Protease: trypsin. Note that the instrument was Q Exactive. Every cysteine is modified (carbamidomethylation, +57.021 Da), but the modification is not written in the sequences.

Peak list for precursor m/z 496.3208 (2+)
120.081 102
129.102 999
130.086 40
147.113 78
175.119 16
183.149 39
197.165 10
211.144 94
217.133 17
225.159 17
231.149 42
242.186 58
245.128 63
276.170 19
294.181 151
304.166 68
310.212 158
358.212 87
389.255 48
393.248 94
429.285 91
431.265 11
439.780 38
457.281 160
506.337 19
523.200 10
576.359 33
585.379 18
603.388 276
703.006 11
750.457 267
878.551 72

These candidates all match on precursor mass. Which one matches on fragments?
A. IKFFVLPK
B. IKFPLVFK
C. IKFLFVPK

IKFPLVFK, candidate B.

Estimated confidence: 99%
Matched peaks: imm. F 120.081; y1-H2O 129.102; y1-NH3 130.086; y1 147.113; b2-NH3 225.159; b2 242.186; y2-H2O 276.170; y2 294.181; internal PLV 310.212; internal FPL 358.212; b3 389.255; y3 393.248; y7-NH3++ 431.265; y7++ 439.780; internal FPLV 457.281; y4 506.337; y5 603.388; y6 750.457; y7 878.551